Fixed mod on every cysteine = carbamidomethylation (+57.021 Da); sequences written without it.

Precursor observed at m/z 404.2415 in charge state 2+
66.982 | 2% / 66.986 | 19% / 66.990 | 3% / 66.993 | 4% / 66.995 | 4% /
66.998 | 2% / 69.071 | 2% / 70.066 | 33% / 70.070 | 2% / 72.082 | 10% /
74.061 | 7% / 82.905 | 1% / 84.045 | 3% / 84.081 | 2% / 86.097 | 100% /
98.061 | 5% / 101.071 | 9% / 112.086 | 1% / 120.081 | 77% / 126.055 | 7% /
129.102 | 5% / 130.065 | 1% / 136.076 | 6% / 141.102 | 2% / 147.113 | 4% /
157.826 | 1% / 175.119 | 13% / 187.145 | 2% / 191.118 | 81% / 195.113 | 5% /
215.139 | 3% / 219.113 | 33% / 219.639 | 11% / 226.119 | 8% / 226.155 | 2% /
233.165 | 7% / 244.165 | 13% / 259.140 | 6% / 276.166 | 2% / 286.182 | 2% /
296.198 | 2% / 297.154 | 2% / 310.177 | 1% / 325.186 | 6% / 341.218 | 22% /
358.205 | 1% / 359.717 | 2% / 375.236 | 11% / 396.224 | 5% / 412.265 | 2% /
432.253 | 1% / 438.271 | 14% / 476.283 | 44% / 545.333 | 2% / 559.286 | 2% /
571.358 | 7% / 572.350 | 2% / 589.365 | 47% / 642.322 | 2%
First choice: AFLTVTR (confident)
Modifications: none | Theoretical neutral mass: 806.4650 Da | Precursor error: +4.2 ppm | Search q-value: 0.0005 | Source protein: L-lysine 6-oxidase (CCNA_00591, A0A0H3C436) | Species: Caulobacter vibrioides
Assignments: 72.082: imm. V | 74.061: imm. T | 86.097: imm. L/I | 112.086: imm. R-NH3 | 120.081: imm. F | 175.119: y1 | 187.145: LT-CO internal | 191.118: a2 | 215.139: LT internal | 219.113: b2 | 259.140: y2-NH3 | 276.166: y2 | 286.182: y5-H2O 2+ | 358.205: y3-NH3 | 359.717: y6-H2O 2+ | 375.236: y3 | 476.283: y4 | 571.358: y5-H2O | 589.365: y5
Probable second peptide in the scan: APQVYTIPPPK [z=3] - 147.113: y1 | 244.165: y2 | 297.154: b3 | 341.218: y3 | 396.224: b4 | 438.271: y4 | 559.286: b5

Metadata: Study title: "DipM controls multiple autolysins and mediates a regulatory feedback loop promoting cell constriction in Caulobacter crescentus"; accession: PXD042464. The analysed material came from Caulobacter vibrioides. Experimental condition: strain: NA1000 derivative; material: cells; extract: anti-FLAG co-immunoprecipitation after formaldehyde crosslinking. Peptides were generated by digestion with trypsin. The instrument was Q Exactive Plus, and the fragmentation method was HCD.